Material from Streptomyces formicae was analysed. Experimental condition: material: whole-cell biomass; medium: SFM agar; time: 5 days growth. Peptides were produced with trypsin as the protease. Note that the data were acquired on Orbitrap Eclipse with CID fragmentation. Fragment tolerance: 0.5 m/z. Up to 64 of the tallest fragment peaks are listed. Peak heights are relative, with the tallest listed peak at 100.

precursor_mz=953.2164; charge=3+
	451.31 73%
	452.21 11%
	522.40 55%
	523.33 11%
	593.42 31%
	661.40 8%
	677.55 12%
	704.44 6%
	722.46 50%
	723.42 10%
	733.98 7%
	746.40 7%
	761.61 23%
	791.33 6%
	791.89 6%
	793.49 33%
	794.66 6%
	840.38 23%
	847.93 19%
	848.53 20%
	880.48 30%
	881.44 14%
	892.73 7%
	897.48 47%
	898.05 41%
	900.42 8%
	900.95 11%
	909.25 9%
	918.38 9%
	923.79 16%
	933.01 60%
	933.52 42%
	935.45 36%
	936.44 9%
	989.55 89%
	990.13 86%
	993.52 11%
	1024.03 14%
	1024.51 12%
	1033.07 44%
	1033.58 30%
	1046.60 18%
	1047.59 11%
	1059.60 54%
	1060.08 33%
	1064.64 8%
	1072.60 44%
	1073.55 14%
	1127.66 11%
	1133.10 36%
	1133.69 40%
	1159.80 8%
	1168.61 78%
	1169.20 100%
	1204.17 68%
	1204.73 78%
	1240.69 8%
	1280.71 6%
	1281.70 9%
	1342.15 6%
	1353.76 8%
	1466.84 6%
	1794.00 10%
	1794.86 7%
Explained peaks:
y1: 451.31
y2: 522.40
y3: 593.42
y4: 722.46
y5: 793.49
y6: 880.48
y7: 993.52
y8: 1064.64
b3: 661.40
b6: 1072.60
b8: 1240.69
b9: 1353.76
b9++: 677.55
b10: 1466.84
b10++: 733.98
b11++: 791.33
b12++: 847.93
b13: 1794.00
b13++: 897.48
b14++: 933.01
b15++: 989.55
b16++: 1033.07
b18++: 1133.10
b19++: 1168.61
b20++: 1204.17
y4-H2O: 704.44
y8-H2O: 1046.60
b16-H2O++: 1024.03
b17-H2O++: 1059.60
b19-H2O++: 1159.80
y1 isotope: 452.21
y2 isotope: 523.33
y4 isotope: 723.42
y5 isotope: 794.66
y6 isotope: 881.44
b6 isotope: 1073.55
b13 isotope: 1794.86
Likeliest peptide: [TMTpro]-LQDPWQPALLDLVALSAEAAK[TMTpro] 99%
Modifications: a TMTpro tag on the N-terminus and a TMTpro tag on K21 | Chemical formula: C119[13C]14H215N27[15N]4O37 | Precursor mass error: +1.0 ppm | Intensity explained: 60% | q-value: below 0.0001 | Protein match: Phosphoenolpyruvate-protein phosphotransferase (KY5_1120, A0A291Q3P3) | Protein's organism: Streptomyces formicae | Order not fixed by the main ion series: L1-D3, P4-Q6, P7-A8